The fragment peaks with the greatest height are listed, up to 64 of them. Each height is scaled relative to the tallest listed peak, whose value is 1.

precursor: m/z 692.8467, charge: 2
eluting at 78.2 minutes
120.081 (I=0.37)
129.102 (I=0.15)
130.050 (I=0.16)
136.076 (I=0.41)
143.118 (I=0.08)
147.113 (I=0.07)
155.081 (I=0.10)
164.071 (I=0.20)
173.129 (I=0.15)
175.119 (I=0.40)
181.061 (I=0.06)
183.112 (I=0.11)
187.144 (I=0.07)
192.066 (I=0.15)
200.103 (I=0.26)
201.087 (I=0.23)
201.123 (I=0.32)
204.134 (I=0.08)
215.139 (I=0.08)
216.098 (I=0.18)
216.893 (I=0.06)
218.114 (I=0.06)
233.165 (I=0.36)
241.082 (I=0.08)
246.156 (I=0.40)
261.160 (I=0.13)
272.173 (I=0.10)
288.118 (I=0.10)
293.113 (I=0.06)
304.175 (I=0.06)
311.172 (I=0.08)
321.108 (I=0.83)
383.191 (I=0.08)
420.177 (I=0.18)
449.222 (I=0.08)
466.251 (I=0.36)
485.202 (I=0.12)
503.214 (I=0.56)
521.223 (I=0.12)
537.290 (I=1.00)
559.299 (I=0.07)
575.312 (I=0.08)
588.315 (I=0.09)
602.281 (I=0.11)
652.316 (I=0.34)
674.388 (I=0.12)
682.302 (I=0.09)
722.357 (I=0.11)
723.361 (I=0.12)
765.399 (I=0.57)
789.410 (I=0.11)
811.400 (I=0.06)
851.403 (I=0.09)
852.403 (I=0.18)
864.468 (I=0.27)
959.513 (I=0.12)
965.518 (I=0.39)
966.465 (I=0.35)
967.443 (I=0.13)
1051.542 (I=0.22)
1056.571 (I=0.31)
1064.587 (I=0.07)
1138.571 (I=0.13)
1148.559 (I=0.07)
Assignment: [+27.9949]-YEVTVIDAPGHR 90%
Elemental formula: C61H93N17O20
Matched intensity: 54%
Bonds covered: 9 of 11
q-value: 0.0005
What each peak is:
imm. Y 136.076
int(PG) 155.081
a1 164.071
int(VT-CO) 173.129
y1 175.119
int(VT-H2O) 183.112
b1 192.066
int(VT) 201.123
a2 293.113
b2 321.108
b3 420.177
y4-NH3 449.222
y4 466.251
b4-H2O 503.214
b4 521.223
y5 537.290
y11-H2O++ 588.315
b5-H2O 602.281
y6 652.316
y7 765.399
y8 864.468
y9 965.518
y10 1064.587

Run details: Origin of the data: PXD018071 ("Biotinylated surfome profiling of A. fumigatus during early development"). Material from Aspergillus fumigatus CEA10 was analysed. Sample conditions: strain: CEA10; extract: SDS buffer extract. The sample was digested using trypsin. Mass spectrometer: Q Exactive HF.